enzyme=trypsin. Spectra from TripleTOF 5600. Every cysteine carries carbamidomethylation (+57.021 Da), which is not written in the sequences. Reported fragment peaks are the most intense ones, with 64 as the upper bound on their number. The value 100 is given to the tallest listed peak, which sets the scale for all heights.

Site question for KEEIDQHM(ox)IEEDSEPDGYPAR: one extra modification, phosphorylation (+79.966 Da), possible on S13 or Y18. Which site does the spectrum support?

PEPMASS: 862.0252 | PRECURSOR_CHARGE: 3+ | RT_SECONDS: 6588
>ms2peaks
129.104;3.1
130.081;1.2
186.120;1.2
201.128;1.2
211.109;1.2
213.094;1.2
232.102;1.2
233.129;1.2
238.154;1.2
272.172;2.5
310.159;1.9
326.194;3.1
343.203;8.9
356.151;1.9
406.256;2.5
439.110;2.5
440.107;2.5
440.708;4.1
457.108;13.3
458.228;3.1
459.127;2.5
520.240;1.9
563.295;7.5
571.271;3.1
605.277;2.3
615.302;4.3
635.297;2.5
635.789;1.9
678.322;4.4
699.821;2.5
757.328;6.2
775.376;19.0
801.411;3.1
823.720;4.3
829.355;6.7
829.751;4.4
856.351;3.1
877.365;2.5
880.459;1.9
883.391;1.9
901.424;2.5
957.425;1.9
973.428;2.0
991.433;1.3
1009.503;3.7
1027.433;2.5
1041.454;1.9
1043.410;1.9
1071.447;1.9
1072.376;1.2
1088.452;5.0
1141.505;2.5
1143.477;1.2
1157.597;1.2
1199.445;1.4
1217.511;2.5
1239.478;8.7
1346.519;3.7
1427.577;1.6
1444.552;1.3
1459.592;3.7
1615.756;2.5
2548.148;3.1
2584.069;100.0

The answer is S13, corresponding to KEEIDQHM(ox)IEEDS(ph)EPDGYPAR. Judged by y5 at 563.295, y6 at 678.322 and y7 at 775.376, the fit is to S13 and not to Y18.

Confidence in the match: 0.99
Labelled peaks: y3 = 343.203, b7(2+) = 440.708, y5 = 563.295, b5 = 615.302, b10(2+) = 635.297, y6 = 678.322, b11(2+) = 699.821, b12(2+) = 757.328, y7 = 775.376, precursor-H3PO4(3+) = 829.355, precursor-NH3(3+) = 856.351, y9-H3PO4 = 973.428, b8 = 1027.433, y10-H3PO4 = 1088.452, y11-H3PO4 = 1217.511, y12 = 1444.552, precursor = 2584.069